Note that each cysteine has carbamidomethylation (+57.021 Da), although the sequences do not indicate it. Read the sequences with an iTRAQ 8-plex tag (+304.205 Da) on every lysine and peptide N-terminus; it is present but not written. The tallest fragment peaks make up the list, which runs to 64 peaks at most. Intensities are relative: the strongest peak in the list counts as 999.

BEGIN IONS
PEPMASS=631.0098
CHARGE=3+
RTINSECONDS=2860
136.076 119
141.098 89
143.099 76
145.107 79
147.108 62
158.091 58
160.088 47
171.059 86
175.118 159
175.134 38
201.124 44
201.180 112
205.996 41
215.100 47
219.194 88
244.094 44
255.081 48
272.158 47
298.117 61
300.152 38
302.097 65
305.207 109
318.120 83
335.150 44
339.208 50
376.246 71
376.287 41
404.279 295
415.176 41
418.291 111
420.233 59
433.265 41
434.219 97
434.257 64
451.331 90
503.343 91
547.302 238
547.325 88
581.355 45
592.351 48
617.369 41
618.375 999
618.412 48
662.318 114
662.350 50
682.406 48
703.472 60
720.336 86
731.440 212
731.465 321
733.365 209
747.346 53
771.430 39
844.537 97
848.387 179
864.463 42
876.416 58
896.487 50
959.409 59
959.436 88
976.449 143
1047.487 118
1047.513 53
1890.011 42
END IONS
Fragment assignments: 618.375 is b3, 731.465 is b4, 404.279 is b1, 547.302 is y4, 733.365 is y6, 848.387 is y7, 175.118 is y1, 976.449 is y8, 1047.487 is y9, 662.318 is y5, 434.219 is y3, 844.537 is b5, 503.343 is b2, 959.436 is y8-NH3, 318.120 is y2-NH3, 302.097 is internal DAD, 158.091 is y1-NH3, 215.100 is internal VD, 335.150 is y2, 244.094 is internal QD, 376.287 is a1, 300.152 is internal ADI
Peptide call: VVDLLAQDADIVCR (near certain, 99%)
Mass error: -5.9 ppm; Share of listed intensity explained: 56%; Bonds covered: 13 of 13; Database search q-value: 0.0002; From protein: Adenylosuccinate synthetase isozyme 2 (Adss2, P46664); Location: 46-59; Protein's organism: Mus musculus; Observed mass: 1890.008 Da; Order not shown by the fragments: none

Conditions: The sample was obtained from Mus musculus. Sample details: material: cultured fibroblast cells; time: 24 h treatment; medium: DMEM with 10% fetal bovine serum; mixed in run: normal NIH-3T3 and Ras-transformed NIH-3T3 cells treated with vehicle (DMSO), geldanamycin, PU-H71 or pochoxime A. Digestion was done with trypsin. Measurements were performed with TripleTOF 5600 as the instrument.